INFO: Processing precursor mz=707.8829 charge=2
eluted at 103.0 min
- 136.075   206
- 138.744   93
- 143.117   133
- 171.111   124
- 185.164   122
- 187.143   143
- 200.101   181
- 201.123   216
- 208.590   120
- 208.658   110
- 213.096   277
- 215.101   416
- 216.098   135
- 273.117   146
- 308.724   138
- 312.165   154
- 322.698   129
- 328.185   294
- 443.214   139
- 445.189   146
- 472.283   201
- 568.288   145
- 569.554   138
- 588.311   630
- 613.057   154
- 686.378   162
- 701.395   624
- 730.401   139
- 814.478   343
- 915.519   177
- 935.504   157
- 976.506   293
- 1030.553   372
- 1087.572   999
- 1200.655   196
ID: VDIGDTIIYLVH[Carbamidomethyl] - fairly confident, 90%
Mods: carbamidomethylation on H12; Elemental formula: C65H103N15O20; Explained intensity: 61%; Source protein: Leucine--tRNA ligase, cytoplasmic (LARS1, Q9P2J5); Residues: 1165-1176; Species: Homo sapiens; Neutral mass: 1413.751 Da
Annotated peaks: {"y9": 1087.57, "y4": 588.31, "y5": 701.40, "b2": 215.10, "y8": 1030.55, "y6": 814.48, "b3": 328.19, "y1": 213.10, "imm. Y": 136.08, "y10": 1200.66, "y7": 915.52, "y2": 312.17, "int IG-CO": 143.12, "int IG": 171.11}

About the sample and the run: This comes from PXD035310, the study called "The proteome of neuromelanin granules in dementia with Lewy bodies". Origin (species): Homo sapiens. Protease: trypsin. Instrument and fragmentation method: Orbitrap Fusion Lumos, HCD.